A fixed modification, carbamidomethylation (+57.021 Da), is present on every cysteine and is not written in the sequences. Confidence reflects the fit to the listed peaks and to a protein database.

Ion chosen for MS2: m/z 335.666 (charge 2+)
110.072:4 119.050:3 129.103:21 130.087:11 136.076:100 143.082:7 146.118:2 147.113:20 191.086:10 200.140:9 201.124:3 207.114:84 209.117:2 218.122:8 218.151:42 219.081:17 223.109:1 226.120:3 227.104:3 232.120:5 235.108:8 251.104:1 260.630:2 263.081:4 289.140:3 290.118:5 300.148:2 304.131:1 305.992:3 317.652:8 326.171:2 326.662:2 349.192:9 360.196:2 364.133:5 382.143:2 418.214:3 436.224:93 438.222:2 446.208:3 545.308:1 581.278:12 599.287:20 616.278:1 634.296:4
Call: AYSMAK
Confidence: 99%
Molecular formula: C29H47N7O9S
Monoisotopic mass: 669.3156 Da
From protein: Profilin-2 (PFN2, P35080)
Annotated peaks:
136.076,imm Y
436.224,y4
207.114,a2
218.151,y2
129.103,y1-H2O
599.287,y5
147.113,y1
219.081,internal SM
581.278,y5-H2O
130.087,y1-NH3
191.086,internal SM-CO
349.192,y3
200.140,y2-H2O
235.108,b2
364.133,internal YSM-H2O
290.118,internal SMA
418.214,y4-H2O
201.124,y2-NH3
300.148,y5 2+
382.143,internal YSM
326.662,precursor-H2O 2+
223.109,internal YS-CO
251.104,internal YS
304.131,b3-H2O

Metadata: Organism: Homo sapiens. The digestion used trypsin. The technique used to fragment the peptides was HCD.